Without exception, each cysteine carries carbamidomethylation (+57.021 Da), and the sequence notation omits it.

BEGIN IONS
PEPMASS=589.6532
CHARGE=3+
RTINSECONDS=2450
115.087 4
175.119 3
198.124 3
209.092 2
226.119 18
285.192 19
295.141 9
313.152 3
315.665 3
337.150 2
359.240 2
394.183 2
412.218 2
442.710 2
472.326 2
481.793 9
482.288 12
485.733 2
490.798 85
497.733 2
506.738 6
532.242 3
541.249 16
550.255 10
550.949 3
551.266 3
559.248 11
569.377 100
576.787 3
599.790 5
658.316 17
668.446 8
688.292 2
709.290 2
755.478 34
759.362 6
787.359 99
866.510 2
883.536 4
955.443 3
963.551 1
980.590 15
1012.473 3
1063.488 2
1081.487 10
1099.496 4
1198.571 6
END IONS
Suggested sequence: GRTEDVEPQSVPLLAR (99%)
Mods: none | Molecular formula: C75H127N23O26 | Precursor error: +3.1 ppm | Bonds covered: 10 of 15 | Protein match: Receptor-type tyrosine-protein phosphatase alpha (PTPRA, P18433) | Organism: Homo sapiens | Order not fixed by the main ion series: G1-D5, L14-A15
Fragment annotation: 175.12 (y1) | 198.12 (int. PQ-CO) | 226.12 (int. PQ) | 285.19 (y5++) | 295.14 (int. PQS-H2O) | 313.15 (int. PQS) | 359.24 (y3) | 394.18 (b7++) | 412.22 (int. PQSV) | 442.71 (b8++) | 472.33 (y4) | 481.79 (y9-H2O++) | 482.29 (y9-NH3++) | 490.80 (y9++) | 497.73 (b9-H2O++) | 506.74 (b9++) | 541.25 (b10-H2O++) | 550.26 (b10++) | 559.25 (b5) | 569.38 (y5) | 599.79 (b11++) | 658.32 (b6) | 668.45 (y6) | 755.48 (y7) | 759.36 (a7) | 787.36 (b7) | 866.51 (y8-NH3) | 883.54 (y8) | 980.59 (y9) | 1012.47 (b9) | 1081.49 (b10-H2O) | 1099.50 (b10) | 1198.57 (b11)

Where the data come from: The sample was sourced from Homo sapiens. The technique used to fragment the peptides was HCD.